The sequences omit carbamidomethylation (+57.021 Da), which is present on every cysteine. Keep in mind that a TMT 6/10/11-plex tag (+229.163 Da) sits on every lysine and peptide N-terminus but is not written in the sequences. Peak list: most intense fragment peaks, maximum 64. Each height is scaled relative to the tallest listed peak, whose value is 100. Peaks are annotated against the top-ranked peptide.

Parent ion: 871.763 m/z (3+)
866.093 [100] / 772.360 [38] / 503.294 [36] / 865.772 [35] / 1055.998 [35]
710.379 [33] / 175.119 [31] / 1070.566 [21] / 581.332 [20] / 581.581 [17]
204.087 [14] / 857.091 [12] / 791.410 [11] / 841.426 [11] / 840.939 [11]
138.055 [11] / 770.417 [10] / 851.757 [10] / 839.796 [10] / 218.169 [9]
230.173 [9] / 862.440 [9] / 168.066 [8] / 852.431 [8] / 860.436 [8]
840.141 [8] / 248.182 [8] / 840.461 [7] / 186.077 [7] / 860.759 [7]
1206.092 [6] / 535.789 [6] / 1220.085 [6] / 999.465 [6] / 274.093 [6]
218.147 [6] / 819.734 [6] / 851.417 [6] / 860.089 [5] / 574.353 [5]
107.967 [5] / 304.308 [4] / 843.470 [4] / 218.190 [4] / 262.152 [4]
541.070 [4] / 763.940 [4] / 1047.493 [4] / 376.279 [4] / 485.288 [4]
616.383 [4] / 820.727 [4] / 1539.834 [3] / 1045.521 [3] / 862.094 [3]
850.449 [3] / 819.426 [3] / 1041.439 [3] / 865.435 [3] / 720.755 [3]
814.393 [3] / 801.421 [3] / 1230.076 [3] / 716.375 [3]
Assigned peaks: no assignments
Top candidate: none found
Precursor neutral mass: 2612.267 Da

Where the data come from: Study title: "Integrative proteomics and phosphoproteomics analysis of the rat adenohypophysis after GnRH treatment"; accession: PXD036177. The analysed material came from Rattus norvegicus. Recorded for this sample: material: adenohypophysis; multiplexed conditions: negative control and GnRH (gonadorelin) treated. Protein digestion was performed with trypsin. Note that the data were acquired on Q Exactive HF with HCD fragmentation.